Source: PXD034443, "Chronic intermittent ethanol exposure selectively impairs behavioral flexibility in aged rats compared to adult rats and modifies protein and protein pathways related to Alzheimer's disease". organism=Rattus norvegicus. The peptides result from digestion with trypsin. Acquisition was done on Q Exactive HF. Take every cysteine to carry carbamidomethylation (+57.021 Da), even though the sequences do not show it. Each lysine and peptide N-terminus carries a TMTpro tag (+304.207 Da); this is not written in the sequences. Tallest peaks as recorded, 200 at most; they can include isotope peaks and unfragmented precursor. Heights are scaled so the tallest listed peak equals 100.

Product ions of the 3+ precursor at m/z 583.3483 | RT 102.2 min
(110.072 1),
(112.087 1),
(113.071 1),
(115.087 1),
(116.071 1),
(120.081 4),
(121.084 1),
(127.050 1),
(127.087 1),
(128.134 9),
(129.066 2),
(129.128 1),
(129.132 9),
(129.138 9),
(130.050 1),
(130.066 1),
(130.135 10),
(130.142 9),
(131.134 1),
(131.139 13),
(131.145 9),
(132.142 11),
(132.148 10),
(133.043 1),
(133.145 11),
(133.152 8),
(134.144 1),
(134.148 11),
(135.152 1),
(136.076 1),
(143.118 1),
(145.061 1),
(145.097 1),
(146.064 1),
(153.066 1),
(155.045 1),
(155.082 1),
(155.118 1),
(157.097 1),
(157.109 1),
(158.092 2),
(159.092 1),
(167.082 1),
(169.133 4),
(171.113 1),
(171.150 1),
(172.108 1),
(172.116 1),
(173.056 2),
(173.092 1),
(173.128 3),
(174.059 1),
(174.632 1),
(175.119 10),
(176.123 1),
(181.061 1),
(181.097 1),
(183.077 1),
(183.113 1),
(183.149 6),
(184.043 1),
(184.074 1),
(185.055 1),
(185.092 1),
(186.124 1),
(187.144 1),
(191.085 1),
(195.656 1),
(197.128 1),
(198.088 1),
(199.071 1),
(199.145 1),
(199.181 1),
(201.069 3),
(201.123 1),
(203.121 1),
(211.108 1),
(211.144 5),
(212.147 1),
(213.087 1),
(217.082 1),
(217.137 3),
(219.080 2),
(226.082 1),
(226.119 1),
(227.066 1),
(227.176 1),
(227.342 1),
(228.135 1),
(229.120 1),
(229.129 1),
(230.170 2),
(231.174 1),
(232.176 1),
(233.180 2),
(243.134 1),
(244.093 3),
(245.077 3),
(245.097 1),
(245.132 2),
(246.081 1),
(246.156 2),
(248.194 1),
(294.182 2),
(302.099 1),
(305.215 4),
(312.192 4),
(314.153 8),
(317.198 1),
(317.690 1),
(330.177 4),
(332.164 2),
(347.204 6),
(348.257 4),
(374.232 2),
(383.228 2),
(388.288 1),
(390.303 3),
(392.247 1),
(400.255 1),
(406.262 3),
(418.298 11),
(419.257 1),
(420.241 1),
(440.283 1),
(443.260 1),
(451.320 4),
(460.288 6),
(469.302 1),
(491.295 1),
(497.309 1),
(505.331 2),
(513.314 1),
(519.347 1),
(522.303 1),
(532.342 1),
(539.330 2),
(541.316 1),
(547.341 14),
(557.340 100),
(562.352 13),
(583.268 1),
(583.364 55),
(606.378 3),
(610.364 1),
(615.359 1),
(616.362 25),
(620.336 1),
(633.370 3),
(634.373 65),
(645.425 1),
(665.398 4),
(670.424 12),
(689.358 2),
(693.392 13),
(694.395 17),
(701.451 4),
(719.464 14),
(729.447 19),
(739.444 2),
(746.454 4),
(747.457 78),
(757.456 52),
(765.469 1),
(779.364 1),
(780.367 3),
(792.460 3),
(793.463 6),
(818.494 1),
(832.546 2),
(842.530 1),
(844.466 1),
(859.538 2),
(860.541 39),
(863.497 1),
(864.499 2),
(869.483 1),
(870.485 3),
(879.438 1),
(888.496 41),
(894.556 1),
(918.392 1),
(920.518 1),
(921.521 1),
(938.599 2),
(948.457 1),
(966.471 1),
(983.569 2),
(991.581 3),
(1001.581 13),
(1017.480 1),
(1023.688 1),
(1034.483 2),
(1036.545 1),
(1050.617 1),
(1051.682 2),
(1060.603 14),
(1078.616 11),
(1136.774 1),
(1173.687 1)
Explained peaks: 112.09 immonium R-NH3, 128.13 reporter ion, 129.13 reporter ion, 129.13 reporter ion, 129.14 reporter ion, 130.14 reporter ion, 130.14 reporter ion, 131.13 reporter ion, 131.14 reporter ion, 131.15 reporter ion, 132.14 reporter ion, 132.15 reporter ion, 133.15 reporter ion, 133.15 reporter ion, 134.14 reporter ion, 134.15 reporter ion, 135.15 reporter ion, 145.10 TA-CO internal, 155.08 TA-H2O internal, 157.11 y1-H2O, 158.09 y1-NH3, 173.09 TA internal, 173.13 SI-CO internal, 175.12 y1, 176.12 y1 13C, 183.11 SI-H2O internal, 183.15 LP-CO internal, 191.09 MS-CO internal, 199.07 ES-H2O internal, 199.18 IL-CO internal, 201.07 MS-H2O internal, 201.12 SI internal, 211.14 LP internal, 212.15 LP internal 13C, 217.08 ES internal, 217.14 LM-CO internal, 219.08 MS internal, 227.18 IL internal, 229.13 y2-NH3, 245.13 LM internal, 246.16 y2, 294.18 PLT-H2O internal, 305.22 cleaved tag, 312.19 PLT internal, 314.15 LMS-H2O internal, 330.18 y3-NH3, 332.16 LMS internal, 347.20 y3, 383.23 PLTA internal, 390.30 a1, 418.30 b1, 443.26 y4-NH3, 460.29 y4, 519.35 a2, 539.33 y5-H2O, 547.34 b2, 557.34 y5, 606.38 a3, 616.36 b3-H2O, 634.37 b3, 670.42 y6, 719.46 a4, 729.45 b4-H2O, 739.44 y7-H2O, 747.46 b4, 757.46 y7, 832.55 a5, 842.53 b5-H2O, 860.54 b5, 870.49 y8-H2O, 888.50 y8, 983.57 y9-H2O, 991.58 b6, 1001.58 y9, 1050.62 a7, 1060.60 b7-H2O, 1078.62 b7, 1173.69 b8-H2O
Potential peptides: {"IESILMSLPLTAR": "99%"}
Mods: only the fixed ones
Theoretical neutral mass: 1747.0238 Da
Mass error: -0.4 ppm
Backbone bonds with an ion: 12 of 12
Order not shown by the fragments: none